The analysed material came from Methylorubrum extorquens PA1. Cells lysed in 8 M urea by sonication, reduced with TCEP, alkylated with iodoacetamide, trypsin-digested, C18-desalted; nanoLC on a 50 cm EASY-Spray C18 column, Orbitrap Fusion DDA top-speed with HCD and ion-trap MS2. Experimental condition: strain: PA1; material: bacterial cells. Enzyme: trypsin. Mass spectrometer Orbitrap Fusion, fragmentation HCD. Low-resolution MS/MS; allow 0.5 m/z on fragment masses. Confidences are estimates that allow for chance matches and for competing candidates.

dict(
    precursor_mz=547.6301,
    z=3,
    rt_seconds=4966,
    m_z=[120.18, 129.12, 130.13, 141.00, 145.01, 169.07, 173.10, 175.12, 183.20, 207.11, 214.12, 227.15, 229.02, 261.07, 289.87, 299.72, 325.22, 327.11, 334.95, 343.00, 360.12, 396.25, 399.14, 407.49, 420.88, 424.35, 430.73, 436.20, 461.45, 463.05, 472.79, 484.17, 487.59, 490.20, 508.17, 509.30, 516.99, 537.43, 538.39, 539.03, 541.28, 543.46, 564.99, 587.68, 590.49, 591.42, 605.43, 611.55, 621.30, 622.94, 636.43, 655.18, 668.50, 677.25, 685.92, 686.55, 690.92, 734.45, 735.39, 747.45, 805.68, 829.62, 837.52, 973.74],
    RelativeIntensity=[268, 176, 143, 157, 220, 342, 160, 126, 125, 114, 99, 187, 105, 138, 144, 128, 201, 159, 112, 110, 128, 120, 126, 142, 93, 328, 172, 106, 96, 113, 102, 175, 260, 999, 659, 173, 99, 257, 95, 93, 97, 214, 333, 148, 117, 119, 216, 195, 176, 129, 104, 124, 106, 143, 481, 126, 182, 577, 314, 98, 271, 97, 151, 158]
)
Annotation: 508.17 is y4 | 605.43 is y5 +P | 487.59 is y9 2+ | 325.22 is b3 +PIN | 424.35 is b4 +V | 537.43 is b5 +L | 668.50 is b6 +M | 183.20 is a2 | 509.30 is y4 M+1 | 538.39 is b5 M+1
Likeliest peptide: PINVLMPALSPTMEK
Confidence in the match: 99%
Molecular formula: C73H125N17O21S2 | Calculated mass: 1639.8677 Da | Intensity explained: 20% | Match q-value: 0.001 | Precursor neutral mass: 1639.868 Da